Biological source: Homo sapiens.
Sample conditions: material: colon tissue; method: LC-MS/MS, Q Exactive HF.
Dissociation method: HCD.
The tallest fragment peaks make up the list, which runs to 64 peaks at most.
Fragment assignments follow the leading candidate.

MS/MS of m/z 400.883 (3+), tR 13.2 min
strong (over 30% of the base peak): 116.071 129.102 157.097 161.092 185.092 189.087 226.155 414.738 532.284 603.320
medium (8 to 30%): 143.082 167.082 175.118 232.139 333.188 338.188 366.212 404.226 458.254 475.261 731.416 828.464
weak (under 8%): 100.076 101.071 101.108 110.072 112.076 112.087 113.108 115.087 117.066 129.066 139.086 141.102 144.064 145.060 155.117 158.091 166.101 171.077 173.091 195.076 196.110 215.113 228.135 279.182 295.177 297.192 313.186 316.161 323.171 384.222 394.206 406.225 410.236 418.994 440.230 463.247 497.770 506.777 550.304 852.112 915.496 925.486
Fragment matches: 175.118 (y1 +R); 232.139 (y2 +G); 333.188 (y3 +T); 404.226 (y4 +A); 475.261 (y5 +A); 532.284 (y6 +G); 603.320 (y7 +A); 731.416 (y8 +K); 366.212 (y8(2+)); 828.464 (y9 +P); 414.738 (y9(2+)); 915.496 (y10 +S); 458.254 (y10(2+)); 506.777 (y11(2+) +P); 338.188 (y11(3+)); 189.087 (b2 +TS); 158.091 (y1-NH3); 215.113 (y2-NH3); 316.161 (y3-NH3); 406.225 (y9-NH3(2+)); 497.770 (y11-H2O(2+)); 171.077 (b2-H2O); 161.092 (a2); 101.071 (AG-CO internal); 115.087 (AA-CO internal); 129.066 (AG internal); 143.082 (AA internal); 157.097 (SP-CO internal); 167.082 (SP-H2O internal); 173.091 (AT internal); 185.092 (SP internal); 226.155 (PK internal); 295.177 (SPK-H2O internal); 297.192 (PKA internal); 313.186 (SPK internal); 384.222 (SPKA internal); 410.236 (PSPK internal); 101.108 (Imm-K); 112.087 (Imm-R-NH3)
Peptide candidates:
  TSPSPKAGAATGR (99%)
Chemical formula: C49H85N17O18
Bonds covered: 11 of 12
Order not shown by the fragments: T1-S2